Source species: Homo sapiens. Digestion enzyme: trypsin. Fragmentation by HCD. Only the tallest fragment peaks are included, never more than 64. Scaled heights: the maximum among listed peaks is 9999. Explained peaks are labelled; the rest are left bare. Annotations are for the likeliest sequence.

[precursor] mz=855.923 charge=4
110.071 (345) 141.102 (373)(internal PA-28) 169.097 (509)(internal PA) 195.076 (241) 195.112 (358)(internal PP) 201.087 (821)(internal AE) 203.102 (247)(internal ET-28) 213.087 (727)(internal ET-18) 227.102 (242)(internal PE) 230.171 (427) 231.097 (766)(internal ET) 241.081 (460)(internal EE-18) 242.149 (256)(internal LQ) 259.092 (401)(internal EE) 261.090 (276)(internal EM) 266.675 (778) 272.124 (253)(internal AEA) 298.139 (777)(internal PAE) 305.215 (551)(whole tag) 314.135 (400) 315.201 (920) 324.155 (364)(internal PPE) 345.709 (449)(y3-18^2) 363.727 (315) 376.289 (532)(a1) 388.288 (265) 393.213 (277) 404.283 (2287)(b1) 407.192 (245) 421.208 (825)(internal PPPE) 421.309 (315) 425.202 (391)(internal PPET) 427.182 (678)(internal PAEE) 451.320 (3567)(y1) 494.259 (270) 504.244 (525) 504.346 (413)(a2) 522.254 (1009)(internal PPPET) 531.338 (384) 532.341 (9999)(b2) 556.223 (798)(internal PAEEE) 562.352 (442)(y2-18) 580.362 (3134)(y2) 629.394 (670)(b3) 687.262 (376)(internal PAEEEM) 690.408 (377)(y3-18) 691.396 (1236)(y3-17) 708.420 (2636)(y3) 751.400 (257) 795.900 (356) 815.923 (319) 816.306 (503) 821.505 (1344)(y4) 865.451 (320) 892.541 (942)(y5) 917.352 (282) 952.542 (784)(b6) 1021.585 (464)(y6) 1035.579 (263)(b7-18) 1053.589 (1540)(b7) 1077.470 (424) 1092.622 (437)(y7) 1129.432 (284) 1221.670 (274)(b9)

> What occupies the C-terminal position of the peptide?
K, that is, lysine.

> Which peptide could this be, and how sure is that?
1. [+304.2071]-VQPPPETPAEEEMETETEAEALQEK[+304.2071] (confidence 0.99)

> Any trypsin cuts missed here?
Zero missed sites.

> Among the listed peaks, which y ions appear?
y1, y2, y3, y4, y5, y6 and y7.

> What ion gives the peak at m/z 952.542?
m/z: 952.542 | Ion: b6 | Description: the first 6 residues (VQPPPE), charge 1+

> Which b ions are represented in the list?
b1, b2, b3, b6, b7 and b9.